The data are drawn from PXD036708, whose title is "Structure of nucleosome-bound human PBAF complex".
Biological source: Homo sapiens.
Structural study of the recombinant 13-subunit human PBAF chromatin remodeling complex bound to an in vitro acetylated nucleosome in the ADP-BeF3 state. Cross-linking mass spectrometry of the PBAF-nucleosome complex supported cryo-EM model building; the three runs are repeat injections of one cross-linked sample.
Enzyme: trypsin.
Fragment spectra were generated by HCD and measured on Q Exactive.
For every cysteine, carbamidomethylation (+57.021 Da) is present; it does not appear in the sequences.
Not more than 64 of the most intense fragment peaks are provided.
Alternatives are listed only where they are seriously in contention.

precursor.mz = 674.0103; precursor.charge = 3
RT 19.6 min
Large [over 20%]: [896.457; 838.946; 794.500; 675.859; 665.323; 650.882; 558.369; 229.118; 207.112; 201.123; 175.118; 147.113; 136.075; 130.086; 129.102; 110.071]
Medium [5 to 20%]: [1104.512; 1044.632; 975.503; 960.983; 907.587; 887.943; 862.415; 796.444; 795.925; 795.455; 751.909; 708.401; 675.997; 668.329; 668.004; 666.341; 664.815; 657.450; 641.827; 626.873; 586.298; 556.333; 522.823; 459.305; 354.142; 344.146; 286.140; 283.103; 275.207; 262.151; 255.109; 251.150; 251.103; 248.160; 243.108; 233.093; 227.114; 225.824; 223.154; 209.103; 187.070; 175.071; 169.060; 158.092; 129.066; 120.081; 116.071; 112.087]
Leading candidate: VEDSSSN[Deamidated]GQAHIHVVGVKR (confidence 98%)
Chemical formula: C84H138N28O30 | Cleavages seen: 13 of 18 | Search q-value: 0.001 | Species: Homo sapiens | Measured neutral mass: 2019.009 Da | Residues whose order the peaks leave open: G8-A10, G16-K18
Marked peaks: 110.071 is H immonium | 112.087 is R-NH3 immonium | 158.092 is y1-NH3 | 175.071 is internal SS | 175.118 is y1 | 201.123 is a2 | 209.103 is internal AH | 223.154 is internal HI-CO | 229.118 is b2 | 251.150 is internal HI | 344.146 is b3 | 459.305 is y4 | 522.823 is y9 2+ | 558.369 is y5 | 650.882 is y12 2+ | 657.450 is y6 | 668.004 is p-H2O 3+ | 668.329 is p-NH3 3+ | 708.401 is y13 2+ | 751.909 is y14 2+ | 794.500 is y7 | 838.946 is y16 2+ | 887.943 is y17-NH3 2+ | 896.457 is y17 2+ | 907.587 is y8 | 960.983 is y18 2+ | 1044.632 is y9